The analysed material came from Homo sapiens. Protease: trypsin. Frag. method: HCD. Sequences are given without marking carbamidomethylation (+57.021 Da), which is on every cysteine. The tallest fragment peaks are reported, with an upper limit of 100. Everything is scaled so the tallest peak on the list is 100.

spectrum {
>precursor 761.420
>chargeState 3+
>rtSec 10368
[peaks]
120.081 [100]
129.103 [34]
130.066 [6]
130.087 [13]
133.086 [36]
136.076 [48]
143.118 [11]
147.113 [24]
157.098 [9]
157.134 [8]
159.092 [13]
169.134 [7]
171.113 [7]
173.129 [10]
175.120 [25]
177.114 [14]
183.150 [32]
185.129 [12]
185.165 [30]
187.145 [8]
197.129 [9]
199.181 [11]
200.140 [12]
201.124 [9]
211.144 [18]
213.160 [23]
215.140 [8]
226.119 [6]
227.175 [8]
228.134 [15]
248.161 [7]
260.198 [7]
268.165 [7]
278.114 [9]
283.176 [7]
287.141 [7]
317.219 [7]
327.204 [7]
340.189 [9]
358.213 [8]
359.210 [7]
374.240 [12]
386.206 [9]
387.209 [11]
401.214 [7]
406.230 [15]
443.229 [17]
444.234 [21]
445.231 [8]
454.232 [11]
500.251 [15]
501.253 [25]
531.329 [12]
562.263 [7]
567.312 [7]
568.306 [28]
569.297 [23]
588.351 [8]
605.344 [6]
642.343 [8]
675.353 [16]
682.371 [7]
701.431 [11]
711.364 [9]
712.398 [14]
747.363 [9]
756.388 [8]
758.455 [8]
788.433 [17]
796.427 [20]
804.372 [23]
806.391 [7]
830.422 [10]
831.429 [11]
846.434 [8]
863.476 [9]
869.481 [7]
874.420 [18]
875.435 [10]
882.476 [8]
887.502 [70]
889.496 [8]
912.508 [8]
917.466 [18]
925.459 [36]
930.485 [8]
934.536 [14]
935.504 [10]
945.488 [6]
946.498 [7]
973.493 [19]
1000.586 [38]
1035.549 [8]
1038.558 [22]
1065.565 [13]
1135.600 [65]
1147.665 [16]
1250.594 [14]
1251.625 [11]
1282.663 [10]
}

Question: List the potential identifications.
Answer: (+42.01)-VLLYGLGEIFPIENIYSATK - 0.90

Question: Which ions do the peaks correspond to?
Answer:
imm(F)	120.08
y_1-H2O	129.10
y_1-NH3	130.09
imm(Y)	136.08
y_1	147.11
a_2	227.18
internal-GLG	228.13
y_2	248.16
internal-PIE	340.19
internal-IFP	358.21
y_4	406.23
y_8-H2O++	454.23
internal-PIENI	567.31
y_10++	568.31
y_5	569.30
y_6	682.37
b_6	701.43
b_7	758.46
y_7	796.43
b_8-H2O	869.48
b_8	887.50
y_8	925.46
b_9	1000.59
y_9	1038.56
y_10	1135.60
y_11	1282.66

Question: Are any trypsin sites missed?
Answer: No site was missed.

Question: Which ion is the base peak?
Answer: m/z 120.081 = imm(F); the immonium ion of phenylalanine.

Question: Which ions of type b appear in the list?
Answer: b6, b7, b8 and b9.